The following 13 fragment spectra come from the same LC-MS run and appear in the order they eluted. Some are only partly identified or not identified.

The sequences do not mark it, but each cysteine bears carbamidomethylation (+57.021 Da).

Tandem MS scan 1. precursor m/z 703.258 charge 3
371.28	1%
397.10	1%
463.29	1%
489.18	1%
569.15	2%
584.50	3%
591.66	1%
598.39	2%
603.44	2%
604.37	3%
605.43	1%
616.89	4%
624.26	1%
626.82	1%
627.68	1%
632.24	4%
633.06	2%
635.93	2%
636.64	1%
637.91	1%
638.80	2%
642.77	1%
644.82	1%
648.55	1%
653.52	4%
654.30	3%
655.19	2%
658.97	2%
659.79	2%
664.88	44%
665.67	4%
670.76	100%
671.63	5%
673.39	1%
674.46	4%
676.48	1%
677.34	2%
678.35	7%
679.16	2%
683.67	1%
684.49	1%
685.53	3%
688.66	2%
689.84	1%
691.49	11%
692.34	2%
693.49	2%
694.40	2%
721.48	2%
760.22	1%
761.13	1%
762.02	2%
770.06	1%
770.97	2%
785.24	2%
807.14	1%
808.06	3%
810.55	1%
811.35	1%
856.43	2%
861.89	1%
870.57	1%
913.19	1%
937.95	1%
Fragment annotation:
| m/z | ion |
|---|---|
| 604.37 | y5 |
| 664.88 | y18(3+) |
| 721.48 | y13-H3PO4(2+) |
| 670.76 | prec-H3PO4(3+) |
| 605.43 | y5 13C |
Interpretation: DSGHGDSEQGDS(+79.97)DHDVTNR [95%]
Bond coverage: 2 of 18
From protein: MKIAA1400 protein (Pcdh10, Q80TE2)
Residues: 968-986
Precursor neutral mass: 2106.752 Da

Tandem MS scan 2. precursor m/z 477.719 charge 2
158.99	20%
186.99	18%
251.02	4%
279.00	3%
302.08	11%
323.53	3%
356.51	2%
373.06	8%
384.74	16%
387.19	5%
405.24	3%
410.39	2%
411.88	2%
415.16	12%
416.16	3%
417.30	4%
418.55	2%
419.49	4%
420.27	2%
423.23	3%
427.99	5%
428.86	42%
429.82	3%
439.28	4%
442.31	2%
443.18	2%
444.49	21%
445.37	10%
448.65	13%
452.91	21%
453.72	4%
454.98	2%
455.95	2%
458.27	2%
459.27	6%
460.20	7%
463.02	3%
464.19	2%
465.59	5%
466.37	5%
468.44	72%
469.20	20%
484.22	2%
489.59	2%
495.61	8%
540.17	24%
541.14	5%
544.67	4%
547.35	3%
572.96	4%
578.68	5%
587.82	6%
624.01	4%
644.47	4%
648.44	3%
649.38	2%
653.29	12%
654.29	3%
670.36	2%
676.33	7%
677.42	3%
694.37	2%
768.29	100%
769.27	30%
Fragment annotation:
| m/z | ion |
|---|---|
| 540.17 | y4 |
| 653.29 | y5 |
| 768.29 | y6 |
| 384.74 | y6(2+) |
| 186.99 | b2 |
| 302.08 | b3 |
| 415.16 | b4 |
| 670.36 | y6-H3PO4 |
| 484.22 | b5-H3PO4 |
| 158.99 | a2 |
| 387.19 | a4 |
| 428.86 | prec-H3PO4(2+) |
| 468.44 | prec-H2O(2+) |
| 416.16 | b4 13C |
| 541.14 | y4 13C |
| 654.29 | y5 13C |
| 769.27 | y6 13C |
Interpretation: SVDIS(+79.97)PTR [90%]; else SVDISPT(+79.97)R [5%]
The doubt is over which residue is modified.
Bond coverage: 3 of 7
From protein: FERM domain-containing protein 4A (Frmd4a, Q8BIE6)
Residues: 675-682
Precursor neutral mass: 953.423 Da

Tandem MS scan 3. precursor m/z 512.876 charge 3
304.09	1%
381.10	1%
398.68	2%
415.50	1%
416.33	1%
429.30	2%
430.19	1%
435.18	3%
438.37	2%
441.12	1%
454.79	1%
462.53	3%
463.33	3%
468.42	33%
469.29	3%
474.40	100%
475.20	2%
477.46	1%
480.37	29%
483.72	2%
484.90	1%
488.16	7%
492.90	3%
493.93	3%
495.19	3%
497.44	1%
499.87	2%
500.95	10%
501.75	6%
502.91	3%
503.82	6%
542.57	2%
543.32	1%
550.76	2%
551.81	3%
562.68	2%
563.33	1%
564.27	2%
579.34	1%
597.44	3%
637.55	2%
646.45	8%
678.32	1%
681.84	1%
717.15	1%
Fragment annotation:
| m/z | ion |
|---|---|
| 435.18 | y3 |
| 564.27 | y4 |
| 551.81 | b10(2+) |
| 438.37 | b9-H3PO4(2+) |
| 480.37 | prec-H3PO4(3+) |
Interpretation: EHLGPGSS(+79.97)QEMER [95%]
Bond coverage: 2 of 12
From protein: Secretogranin-2 (Scg2, Q03517)
Residues: 549-561
Precursor neutral mass: 1535.606 Da

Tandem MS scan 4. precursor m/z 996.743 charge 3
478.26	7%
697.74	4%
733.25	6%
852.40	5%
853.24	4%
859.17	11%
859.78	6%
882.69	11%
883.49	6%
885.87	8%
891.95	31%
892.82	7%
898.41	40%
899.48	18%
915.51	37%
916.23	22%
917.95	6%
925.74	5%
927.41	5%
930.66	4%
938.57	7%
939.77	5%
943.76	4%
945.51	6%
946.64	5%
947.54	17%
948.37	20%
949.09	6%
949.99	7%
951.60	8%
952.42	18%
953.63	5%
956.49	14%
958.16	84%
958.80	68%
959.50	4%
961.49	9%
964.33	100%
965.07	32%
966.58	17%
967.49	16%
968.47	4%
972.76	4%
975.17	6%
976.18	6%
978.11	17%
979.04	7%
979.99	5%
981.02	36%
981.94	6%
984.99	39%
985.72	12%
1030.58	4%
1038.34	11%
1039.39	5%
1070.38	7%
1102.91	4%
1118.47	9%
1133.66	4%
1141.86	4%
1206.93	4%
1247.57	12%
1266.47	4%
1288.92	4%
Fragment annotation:
| m/z | ion |
|---|---|
| 478.26 | y4 |
| 852.40 | y8 |
| 1038.34 | y10 |
| 1266.47 | y12 |
| 891.95 | y24(3+) |
| 915.51 | y25(3+) |
| 1206.93 | b23-H3PO4(2+) |
| 964.33 | prec-H3PO4(3+) |
| 1039.39 | y10 13C |
Interpretation: EDAPPEDKESES(+79.97)EAKLDGETASDSESR [45%]; else EDAPPEDKES(+79.97)ESEAKLDGETASDSESR [45%]
The doubt is over which residue is modified.
From protein: Phosphatidate cytidylyltransferase 2 (Cds2, Q99L43)
Residues: 11-37
Precursor neutral mass: 2987.207 Da

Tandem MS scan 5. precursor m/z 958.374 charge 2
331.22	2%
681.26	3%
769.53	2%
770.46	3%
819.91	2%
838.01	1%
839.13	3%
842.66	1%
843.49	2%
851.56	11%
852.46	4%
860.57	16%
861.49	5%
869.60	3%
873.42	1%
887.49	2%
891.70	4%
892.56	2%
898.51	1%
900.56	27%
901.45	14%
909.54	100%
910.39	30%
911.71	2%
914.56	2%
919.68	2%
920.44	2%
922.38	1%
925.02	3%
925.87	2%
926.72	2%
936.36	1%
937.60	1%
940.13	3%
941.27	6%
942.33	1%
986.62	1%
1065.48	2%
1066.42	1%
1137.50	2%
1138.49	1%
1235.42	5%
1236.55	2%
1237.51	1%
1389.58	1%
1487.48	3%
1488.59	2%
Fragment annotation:
| m/z | ion |
|---|---|
| 331.22 | y3 |
| 1065.48 | y8 |
| 1235.42 | y10 |
| 900.56 | y15(2+) |
| 681.26 | b6 |
| 851.56 | b8 |
| 1137.50 | y10-H3PO4 |
| 770.46 | y14-H3PO4(2+) |
| 920.44 | b9-H3PO4 |
| 1487.48 | b13-H3PO4 |
| 909.54 | prec-H3PO4(2+) |
| 852.46 | b8 13C |
| 1066.42 | y8 13C |
| 1138.49 | y10-H3PO4 13C |
| 1236.55 | y10 13C |
| 1488.59 | b13-H3PO4 13C |
Interpretation: DYSEADGLS(+79.97)ERTT(+79.97)PSK [65%]; else DYSEADGLS(+79.97)ERT(+79.97)TPSK [10%]
The doubt is over which residue is modified.
Precursor neutral mass: 1914.733 Da

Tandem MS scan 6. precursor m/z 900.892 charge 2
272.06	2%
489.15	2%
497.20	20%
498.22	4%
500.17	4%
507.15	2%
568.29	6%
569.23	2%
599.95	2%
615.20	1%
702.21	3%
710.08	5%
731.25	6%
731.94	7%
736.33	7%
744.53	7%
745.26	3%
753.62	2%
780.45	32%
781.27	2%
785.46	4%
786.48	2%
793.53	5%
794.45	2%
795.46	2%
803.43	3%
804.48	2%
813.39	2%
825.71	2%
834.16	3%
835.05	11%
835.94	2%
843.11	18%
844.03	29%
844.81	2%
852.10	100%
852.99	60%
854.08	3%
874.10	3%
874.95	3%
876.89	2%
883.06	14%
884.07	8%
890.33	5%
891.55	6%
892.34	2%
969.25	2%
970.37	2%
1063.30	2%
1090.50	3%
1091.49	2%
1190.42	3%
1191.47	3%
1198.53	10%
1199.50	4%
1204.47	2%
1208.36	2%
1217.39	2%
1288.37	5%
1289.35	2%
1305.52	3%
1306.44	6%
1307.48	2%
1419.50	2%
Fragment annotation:
| m/z | ion |
|---|---|
| 500.17 | y4 |
| 702.21 | y6 |
| 803.43 | y7 |
| 890.33 | y8 |
| 1090.50 | y10 |
| 1204.47 | y11 |
| 1305.52 | y12 |
| 710.08 | y13(2+) |
| 793.53 | y14(2+) |
| 785.46 | y7-H2O |
| 744.53 | y14-H3PO4(2+) |
| 780.45 | b7-H2O |
| 813.39 | b8-H3PO4 |
| 852.10 | prec-H3PO4(2+) |
| 1091.49 | y10 13C |
Interpretation: SQS(+79.97)LTNSLSTSDTSHR [70%]; else S(+79.97)QSLTNSLSTSDTSHR [30%]
The doubt is over which residue is modified.
From protein: Synapsin-3 (Syn3, Q8JZP2)
Residues: 538-553
Precursor neutral mass: 1799.769 Da

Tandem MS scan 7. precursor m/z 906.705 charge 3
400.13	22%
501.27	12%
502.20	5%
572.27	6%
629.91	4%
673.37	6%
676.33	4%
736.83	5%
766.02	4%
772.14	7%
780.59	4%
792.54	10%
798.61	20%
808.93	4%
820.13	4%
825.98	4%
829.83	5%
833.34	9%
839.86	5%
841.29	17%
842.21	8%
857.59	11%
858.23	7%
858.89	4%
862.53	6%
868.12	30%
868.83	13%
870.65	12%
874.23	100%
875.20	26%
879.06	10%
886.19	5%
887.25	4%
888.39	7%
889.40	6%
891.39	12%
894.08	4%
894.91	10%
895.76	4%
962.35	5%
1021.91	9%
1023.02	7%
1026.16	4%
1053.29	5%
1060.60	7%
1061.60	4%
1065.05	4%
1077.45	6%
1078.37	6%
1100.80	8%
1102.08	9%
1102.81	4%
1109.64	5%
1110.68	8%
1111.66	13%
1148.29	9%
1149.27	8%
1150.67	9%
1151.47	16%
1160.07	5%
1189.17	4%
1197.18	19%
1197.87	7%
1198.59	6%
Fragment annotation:
| m/z | ion |
|---|---|
| 400.13 | y3 |
| 501.27 | y4 |
| 572.27 | y5 |
| 673.37 | y6 |
| 833.34 | y7 |
| 962.35 | y8 |
| 1077.45 | y9 |
| 1021.91 | y18(2+) |
| 1197.18 | y21(2+) |
| 798.61 | y21(3+) |
| 676.33 | b6 |
| 879.06 | b16(2+) |
| 736.83 | b14-H3PO4(2+) |
| 829.83 | b16-H3PO4(2+) |
| 1100.80 | b20-NH3(2+) or b20-H2O(2+) |
| 1148.29 | y10 or y20(2+) |
| 874.23 | prec-H3PO4(3+) |
Interpretation: SGT(+79.97)PPRPGS(+79.97)VTNMQADECTATPQR [30%]; else S(+79.97)GTPPRPGS(+79.97)VTNMQADECTATPQR [20%]; else S(+79.97)GT(+79.97)PPRPGSVTNMQADECTATPQR [15%]; else SGT(+79.97)PPRPGSVT(+79.97)NMQADECTATPQR [10%]
The doubt is over which residue is modified.
Precursor neutral mass: 2717.093 Da

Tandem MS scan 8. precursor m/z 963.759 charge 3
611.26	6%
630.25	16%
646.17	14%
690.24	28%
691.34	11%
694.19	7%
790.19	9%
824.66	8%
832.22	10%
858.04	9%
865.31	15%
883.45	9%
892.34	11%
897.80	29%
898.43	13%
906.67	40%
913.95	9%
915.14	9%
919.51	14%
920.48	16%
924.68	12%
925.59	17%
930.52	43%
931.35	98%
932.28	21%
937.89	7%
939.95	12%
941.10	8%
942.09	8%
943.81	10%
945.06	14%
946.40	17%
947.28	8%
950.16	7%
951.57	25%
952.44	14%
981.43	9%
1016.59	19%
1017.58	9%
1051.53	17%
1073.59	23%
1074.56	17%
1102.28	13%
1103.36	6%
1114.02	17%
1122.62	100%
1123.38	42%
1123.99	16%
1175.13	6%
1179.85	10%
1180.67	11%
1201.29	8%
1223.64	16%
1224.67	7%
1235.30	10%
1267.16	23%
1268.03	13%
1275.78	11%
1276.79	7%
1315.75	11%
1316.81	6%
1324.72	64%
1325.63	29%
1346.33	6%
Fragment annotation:
| m/z | ion |
|---|---|
| 690.24 | y6 |
| 897.80 | y16(2+) |
| 1016.59 | y18(2+) |
| 1122.62 | y20(2+) |
| 1223.64 | y22(2+) |
| 1267.16 | y23(2+) |
| 1324.72 | y24(2+) |
| 646.17 | b6 |
| 1275.78 | y24-H3PO4(2+) |
| 951.57 | b18-H3PO4(2+) |
| 1051.53 | b20-H3PO4(2+) |
| 931.35 | prec-H3PO4(3+) |
| 691.34 | y6 13C |
Interpretation: LQDSSDPDT(+79.97)GSEEEVSSRLSPPHSPR [40%]; else LQDSSDPDTGSEEEVSSRLS(+79.97)PPHSPR [35%]
The doubt is over which residue is modified.
Precursor neutral mass: 2888.255 Da

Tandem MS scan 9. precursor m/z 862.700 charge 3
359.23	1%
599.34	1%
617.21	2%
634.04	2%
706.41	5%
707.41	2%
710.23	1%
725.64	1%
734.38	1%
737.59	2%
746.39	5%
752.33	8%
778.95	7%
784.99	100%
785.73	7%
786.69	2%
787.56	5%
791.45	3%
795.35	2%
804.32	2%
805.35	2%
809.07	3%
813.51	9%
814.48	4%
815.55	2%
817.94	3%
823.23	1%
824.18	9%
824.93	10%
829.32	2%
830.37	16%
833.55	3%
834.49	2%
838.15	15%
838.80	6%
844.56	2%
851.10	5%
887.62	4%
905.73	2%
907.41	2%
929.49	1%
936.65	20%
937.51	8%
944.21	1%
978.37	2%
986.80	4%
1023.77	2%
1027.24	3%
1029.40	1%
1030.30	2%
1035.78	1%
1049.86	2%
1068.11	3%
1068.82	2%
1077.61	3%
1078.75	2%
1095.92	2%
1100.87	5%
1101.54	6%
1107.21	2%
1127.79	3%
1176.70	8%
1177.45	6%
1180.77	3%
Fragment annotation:
| m/z | ion |
|---|---|
| 706.41 | y6 |
| 634.04 | y11(2+) |
| 804.32 | y14(2+) |
| 936.65 | y16(2+) |
| 1077.61 | y18(2+) |
| 1176.70 | y20(2+) |
| 784.99 | y20(3+) |
| 838.80 | y15-H3PO4(2+) |
| 887.62 | y16-H3PO4(2+) |
| 830.37 | prec-H3PO4(3+) |
| 707.41 | y6 13C |
Interpretation: YAPTT(+79.97)TPS(+79.97)PEDGFEVQPLHPDK [35%]; else YAPT(+79.97)TTPS(+79.97)PEDGFEVQPLHPDK [30%]; else YAPTTT(+79.97)PS(+79.97)PEDGFEVQPLHPDK [30%]
The doubt is over which residue is modified.
From protein: Sodium- and chloride-dependent glycine transporter 1 (Slc6a9, P28571)
Residues: 652-673
Precursor neutral mass: 2585.078 Da

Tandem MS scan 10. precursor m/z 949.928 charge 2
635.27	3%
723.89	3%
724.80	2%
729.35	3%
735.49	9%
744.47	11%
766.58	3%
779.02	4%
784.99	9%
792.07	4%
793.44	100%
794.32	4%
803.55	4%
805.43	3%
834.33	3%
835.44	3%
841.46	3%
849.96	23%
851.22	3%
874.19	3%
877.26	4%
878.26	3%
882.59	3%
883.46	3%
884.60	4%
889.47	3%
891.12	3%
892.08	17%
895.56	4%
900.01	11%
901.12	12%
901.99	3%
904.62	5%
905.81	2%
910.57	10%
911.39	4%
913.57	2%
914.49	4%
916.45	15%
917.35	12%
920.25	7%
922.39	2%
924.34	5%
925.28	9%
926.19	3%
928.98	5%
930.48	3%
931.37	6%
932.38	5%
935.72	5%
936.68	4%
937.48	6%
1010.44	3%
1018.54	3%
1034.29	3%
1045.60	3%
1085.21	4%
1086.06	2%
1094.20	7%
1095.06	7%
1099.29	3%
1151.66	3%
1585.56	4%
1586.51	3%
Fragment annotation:
| m/z | ion |
|---|---|
| 635.27 | y5 |
| 1585.56 | y13 |
| 793.44 | y13(2+) |
| 849.96 | y14(2+) |
| 744.47 | y13-H3PO4(2+) |
| 889.47 | b8-H2O |
| 924.34 | b9-H3PO4 |
| 901.12 | prec-H3PO4(2+) |
| 1586.51 | y13 13C |
Interpretation: SLLPNSS(+79.97)QDELMEVEK [45%]; else SLLPNS(+79.97)SQDELMEVEK [40%]
The doubt is over which residue is modified.
From protein: Serine/arginine repetitive matrix protein 2 (Srrm2, Q8BTI8)
Residues: 1188-1203
Precursor neutral mass: 1897.841 Da

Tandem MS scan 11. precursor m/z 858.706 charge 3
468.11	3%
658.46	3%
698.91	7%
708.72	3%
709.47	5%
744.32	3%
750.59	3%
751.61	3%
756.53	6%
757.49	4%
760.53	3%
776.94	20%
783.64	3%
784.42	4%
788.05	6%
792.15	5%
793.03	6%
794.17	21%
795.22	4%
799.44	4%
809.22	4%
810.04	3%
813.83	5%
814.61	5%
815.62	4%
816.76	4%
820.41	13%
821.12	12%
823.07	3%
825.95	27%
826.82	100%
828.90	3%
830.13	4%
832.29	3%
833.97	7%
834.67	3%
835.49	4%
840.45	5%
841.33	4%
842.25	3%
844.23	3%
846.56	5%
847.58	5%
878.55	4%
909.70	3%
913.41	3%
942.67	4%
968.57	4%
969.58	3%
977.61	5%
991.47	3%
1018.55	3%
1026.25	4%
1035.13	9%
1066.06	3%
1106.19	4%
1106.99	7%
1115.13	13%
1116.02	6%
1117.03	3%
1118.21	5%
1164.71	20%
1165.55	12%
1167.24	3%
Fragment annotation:
| m/z | ion |
|---|---|
| 1035.13 | y18(2+) |
| 1115.13 | y19(2+) |
| 1164.71 | y20(2+) |
| 776.94 | y20(3+) |
| 991.47 | b8 |
Interpretation: VFVCDQLES(+79.97)PTGFCLDSAPSHK [80%]; else VFVCDQLESPTGFCLDS(+79.97)APSHK [5%]
The doubt is over which residue is modified.
From protein: Calmin (Clmn, Q8C5W0)
Residues: 350-371
Precursor neutral mass: 2573.096 Da

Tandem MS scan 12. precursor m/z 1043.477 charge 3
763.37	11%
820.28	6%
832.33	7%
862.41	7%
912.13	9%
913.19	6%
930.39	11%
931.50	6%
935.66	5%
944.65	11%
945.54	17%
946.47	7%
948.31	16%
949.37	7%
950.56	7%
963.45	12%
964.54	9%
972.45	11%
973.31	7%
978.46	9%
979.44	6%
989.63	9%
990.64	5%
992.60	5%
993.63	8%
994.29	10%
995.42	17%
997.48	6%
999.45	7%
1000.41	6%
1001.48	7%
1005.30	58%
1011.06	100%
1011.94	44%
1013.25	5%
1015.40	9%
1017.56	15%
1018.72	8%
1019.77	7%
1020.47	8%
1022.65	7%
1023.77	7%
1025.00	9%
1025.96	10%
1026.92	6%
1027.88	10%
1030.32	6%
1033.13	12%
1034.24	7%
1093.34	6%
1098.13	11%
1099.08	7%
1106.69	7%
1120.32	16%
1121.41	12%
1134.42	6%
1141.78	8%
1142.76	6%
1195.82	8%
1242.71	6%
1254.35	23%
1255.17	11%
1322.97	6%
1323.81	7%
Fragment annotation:
| m/z | ion |
|---|---|
| 763.37 | y6 |
| 862.41 | y7 |
| 993.63 | y17(2+) |
| 1141.78 | y20(2+) |
| 1254.35 | y22(2+) |
| 1005.30 | b18(2+) |
| 820.28 | b8-H3PO4 |
| 948.31 | b9-H3PO4 |
| 1020.47 | b19-H3PO4(2+) |
| 1011.06 | prec-H3PO4(3+) |
| 949.37 | b9-H3PO4 13C |
Interpretation: S(+79.97)LSSS(+79.97)PQAQPPRPAELSDEEVAELFQR [30%]; else SLS(+79.97)SS(+79.97)PQAQPPRPAELSDEEVAELFQR [15%]; else SLSS(+79.97)S(+79.97)PQAQPPRPAELSDEEVAELFQR [15%]; else S(+79.97)LS(+79.97)SSPQAQPPRPAELSDEEVAELFQR [10%]
The doubt is over which residue is modified.
Precursor neutral mass: 3127.409 Da

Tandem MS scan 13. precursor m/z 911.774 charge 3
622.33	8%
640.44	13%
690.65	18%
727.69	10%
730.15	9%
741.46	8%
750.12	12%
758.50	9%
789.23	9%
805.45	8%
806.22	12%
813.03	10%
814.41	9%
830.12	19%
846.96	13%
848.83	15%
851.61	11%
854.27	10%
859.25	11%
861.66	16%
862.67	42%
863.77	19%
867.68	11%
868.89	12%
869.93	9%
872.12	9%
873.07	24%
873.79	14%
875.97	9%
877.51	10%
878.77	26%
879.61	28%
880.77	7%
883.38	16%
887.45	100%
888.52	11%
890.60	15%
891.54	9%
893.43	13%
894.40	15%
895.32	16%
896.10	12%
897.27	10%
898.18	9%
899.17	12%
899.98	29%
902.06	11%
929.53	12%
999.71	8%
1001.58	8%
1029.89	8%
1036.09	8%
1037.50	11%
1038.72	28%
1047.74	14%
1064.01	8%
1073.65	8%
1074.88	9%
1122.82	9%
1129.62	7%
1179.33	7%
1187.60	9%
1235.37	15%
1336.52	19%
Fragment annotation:
| m/z | ion |
|---|---|
| 1037.50 | y10 |
| 1235.37 | y12 |
| 1336.52 | y13 |
| 640.44 | b7 |
| 750.12 | b15(2+) |
| 622.33 | b7-H2O |
| 1064.01 | b21-H2O(2+) |
Interpretation: GPDTGLVPLAYVTLTPTPSS(+79.97)PPGSSQN [45%]; else GPDTGLVPLAYVTLTPTPS(+79.97)SPPGSSQN [5%]
The doubt is over which residue is modified.
Precursor neutral mass: 2732.300 Da

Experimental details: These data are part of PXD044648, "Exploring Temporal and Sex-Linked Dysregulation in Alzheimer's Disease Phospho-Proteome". The origin of the sample is Mus musculus. Conditions of this sample: material: hippocampus; time: 9 months of age; extract: TiO2-enriched phosphopeptides. Proteolysis was carried out with trypsin. Mass spectrometer LTQ Orbitrap Elite, fragmentation CID. Fragment m/z values are accurate only to about 0.5.